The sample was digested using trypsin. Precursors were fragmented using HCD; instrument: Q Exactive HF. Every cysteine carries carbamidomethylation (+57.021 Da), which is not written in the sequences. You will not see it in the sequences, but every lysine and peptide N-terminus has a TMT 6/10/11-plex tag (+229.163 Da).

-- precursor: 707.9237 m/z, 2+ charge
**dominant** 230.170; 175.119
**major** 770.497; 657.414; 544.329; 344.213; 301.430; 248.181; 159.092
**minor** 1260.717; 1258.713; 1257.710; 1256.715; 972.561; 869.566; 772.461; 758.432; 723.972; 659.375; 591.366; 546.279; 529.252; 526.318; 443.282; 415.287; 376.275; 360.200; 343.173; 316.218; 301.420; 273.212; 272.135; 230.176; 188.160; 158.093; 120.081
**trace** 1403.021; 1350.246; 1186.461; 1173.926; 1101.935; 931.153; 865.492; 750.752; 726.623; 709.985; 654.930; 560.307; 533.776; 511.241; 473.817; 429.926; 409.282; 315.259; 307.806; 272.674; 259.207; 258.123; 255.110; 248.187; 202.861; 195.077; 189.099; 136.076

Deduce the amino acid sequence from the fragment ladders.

Taking the precursor at m/z 707.9237 with its charge of 2+, we get a neutral mass of 1413.833 Da.

Here is the y series, read from the C-terminus and starting from water plus a proton (19.018):
y1 175.119: +156.101 = R
y3 360.200: +185.081 = a gap consistent with A + N, or G + Q
y4 546.279: +186.079 = W
y6 758.432: +212.153 = a gap consistent with L/I + V
y8 972.561: +214.129 = a gap consistent with L/I + T
Final y -> MH+: 442.28 = a gap consistent with G + R, or N + V, after taking off the terminal +229.16

The b series is read from the N-terminus and starts from a proton (1.007):
b1 344.213: +343.206 = N with the terminal +229.16
b2 443.282: +99.069 = V
b3 544.329: +101.047 = T
b4 657.414: +113.085 = L/I
b5 770.497: +113.083 = L/I
b6 869.566: +99.069 = V

These singly charged ions give only part of the sequence: NVTLLVW{185.081}R. Leu and Ile weigh the same, so both are written L.

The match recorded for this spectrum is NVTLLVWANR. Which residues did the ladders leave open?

185.081 Da is AN, whose residues add up to 185.080.
Whole peptide: calculated 1413.830 Da, measured 1413.833.

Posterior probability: 0.99
Fragment assignments:
* 158.093 = y1-17
* 159.092 = imm(W)
* 175.119 = y1
* 230.170 = whole tag
* 258.123 = internal-WA
* 272.135 = y2-17
* 316.218 = a1
* 343.173 = y3-17
* 344.213 = b1
* 360.200 = y3
* 415.287 = a2
* 443.282 = b2
* 526.318 = b3-18
* 529.252 = y4-17
* 544.329 = b3
* 546.279 = y4
* 657.414 = b4
* 758.432 = y6
* 770.497 = b5
* 869.566 = b6
* 972.561 = y8